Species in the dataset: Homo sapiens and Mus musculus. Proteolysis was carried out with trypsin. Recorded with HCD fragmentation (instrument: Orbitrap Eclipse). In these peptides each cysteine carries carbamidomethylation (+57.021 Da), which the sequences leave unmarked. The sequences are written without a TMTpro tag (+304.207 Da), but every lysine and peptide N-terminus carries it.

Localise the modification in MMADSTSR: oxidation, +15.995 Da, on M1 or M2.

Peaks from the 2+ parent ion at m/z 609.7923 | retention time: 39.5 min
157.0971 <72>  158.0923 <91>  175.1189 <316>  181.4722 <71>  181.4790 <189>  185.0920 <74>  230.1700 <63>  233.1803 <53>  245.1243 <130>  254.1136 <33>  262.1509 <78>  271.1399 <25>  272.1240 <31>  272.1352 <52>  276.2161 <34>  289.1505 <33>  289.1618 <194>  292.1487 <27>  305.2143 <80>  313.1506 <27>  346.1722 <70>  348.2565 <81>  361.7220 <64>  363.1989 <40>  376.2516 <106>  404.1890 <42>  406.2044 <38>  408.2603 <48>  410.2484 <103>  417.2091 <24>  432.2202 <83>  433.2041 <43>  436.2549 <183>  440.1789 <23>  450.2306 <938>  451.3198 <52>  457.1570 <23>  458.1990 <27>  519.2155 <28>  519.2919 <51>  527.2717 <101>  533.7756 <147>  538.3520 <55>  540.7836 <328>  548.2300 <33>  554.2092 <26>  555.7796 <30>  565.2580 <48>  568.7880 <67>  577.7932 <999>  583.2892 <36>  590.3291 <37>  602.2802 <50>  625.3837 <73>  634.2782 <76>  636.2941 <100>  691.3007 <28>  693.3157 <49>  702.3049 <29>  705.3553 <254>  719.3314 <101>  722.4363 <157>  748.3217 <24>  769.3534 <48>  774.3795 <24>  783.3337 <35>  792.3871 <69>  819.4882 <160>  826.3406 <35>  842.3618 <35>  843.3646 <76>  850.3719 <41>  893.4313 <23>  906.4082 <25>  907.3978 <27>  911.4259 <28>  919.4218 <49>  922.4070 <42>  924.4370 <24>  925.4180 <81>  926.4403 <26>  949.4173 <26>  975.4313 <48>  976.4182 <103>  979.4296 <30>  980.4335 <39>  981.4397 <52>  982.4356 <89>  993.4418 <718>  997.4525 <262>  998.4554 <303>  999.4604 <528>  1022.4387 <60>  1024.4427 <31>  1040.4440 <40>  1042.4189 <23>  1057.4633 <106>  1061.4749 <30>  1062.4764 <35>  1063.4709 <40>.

M2 is the modified position, so the peptide reads MM(ox)ADSTSR. Placement on M2 fits b1 at 436.2549 and y7 at 783.3337; placement on M1 does not.

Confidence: 0.99
What each peak is: y1-NH3 at 158.09, y1 at 175.12, y2-NH3 at 245.12, y2 at 262.15, whole tag at 305.21, y3-NH3 at 346.17, y3 at 363.20, a1 at 408.26, y4-H2O at 432.22, y4-NH3 at 433.20, b1 at 436.25, y4 at 450.23, b2-CH4SO at 519.29, y5-NH3 at 548.23, y5 at 565.26, precursor-CH4SO++ at 577.79, b2 at 583.29, b3-CH4SO at 590.33, y6 at 636.29, b4-CH4SO at 705.36, y7-CH4SO at 719.33, b4 at 769.35, y7 at 783.33, b5-CH4SO at 792.39, b6-CH4SO at 893.43